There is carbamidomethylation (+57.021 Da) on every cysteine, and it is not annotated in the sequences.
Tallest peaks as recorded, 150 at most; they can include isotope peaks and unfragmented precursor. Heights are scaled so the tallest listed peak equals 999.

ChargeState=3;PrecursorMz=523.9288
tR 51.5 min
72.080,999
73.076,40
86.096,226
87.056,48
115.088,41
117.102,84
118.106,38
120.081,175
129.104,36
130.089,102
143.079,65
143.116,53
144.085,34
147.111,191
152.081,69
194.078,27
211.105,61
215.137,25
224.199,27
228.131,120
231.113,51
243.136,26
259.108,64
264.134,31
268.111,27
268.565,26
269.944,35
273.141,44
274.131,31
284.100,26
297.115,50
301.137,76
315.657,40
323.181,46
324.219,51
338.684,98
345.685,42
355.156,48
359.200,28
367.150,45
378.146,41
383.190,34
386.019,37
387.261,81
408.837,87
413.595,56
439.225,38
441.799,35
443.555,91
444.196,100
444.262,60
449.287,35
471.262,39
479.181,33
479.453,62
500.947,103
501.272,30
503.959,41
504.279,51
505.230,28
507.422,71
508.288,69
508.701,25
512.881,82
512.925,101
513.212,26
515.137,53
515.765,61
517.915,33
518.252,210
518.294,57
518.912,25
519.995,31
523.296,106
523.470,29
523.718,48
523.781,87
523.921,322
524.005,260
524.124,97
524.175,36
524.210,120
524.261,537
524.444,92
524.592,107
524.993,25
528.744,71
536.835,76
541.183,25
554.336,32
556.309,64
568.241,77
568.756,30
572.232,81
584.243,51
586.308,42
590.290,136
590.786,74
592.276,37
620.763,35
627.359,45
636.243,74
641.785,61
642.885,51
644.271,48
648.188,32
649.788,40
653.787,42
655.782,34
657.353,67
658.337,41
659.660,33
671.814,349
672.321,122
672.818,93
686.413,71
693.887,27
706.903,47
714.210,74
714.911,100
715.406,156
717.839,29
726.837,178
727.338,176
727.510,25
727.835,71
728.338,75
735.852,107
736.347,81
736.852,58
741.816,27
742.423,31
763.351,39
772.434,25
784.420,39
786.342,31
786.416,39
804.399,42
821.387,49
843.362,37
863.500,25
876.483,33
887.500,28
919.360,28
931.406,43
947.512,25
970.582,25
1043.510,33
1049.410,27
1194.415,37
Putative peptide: VQYHEETEFFIK (firm, 99%)
Calculated mass: 1568.7511 Da
Matched intensity: 37%
Cleavages seen: 8 of 11
Precursor neutral mass: 1568.765 Da
Assignments:
72.080 → imm. V
86.096 → imm. L/I
120.081 → imm. F
147.111 → y1+
211.105 → b2-NH3+
228.131 → b2+
444.196 → b7++
517.915 → prec-H2O+++
518.252 → prec-NH3+++
523.921 → prec+++
554.336 → y4+
590.290 → y9++
590.786 → y9++ 13C
655.782 → b10++
671.814 → y10++
672.321 → y10++ 13C
672.818 → y10++ 13C2
726.837 → y11-H2O++
727.338 → y11-H2O++ 13C
727.835 → y11-H2O++ 13C2
728.338 → y11-H2O++ 13C3
735.852 → y11++
736.347 → y11++ 13C
736.852 → y11++ 13C2
784.420 → y6+
786.342 → b6+

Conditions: The sample material stems from Morus alba. Lyophilized cells washed, phenol protein extraction, methanol/ammonium acetate precipitation, trypsin digestion, C18 cleanup; Agilent 1290 UHPLC with AdvanceBio Peptide mapping column, 3-40% ACN gradient, 6550 iFunnel Q-TOF, Auto MS/MS top 20, label-free. Sample conditions: material: suspension culture cells; extract: total protein, phenol extraction, tryptic digest; time: 24 h. The enzyme used for digestion was trypsin. Fragmentation: CID; instrument: 6550 iFunnel Q-TOF LC/MS.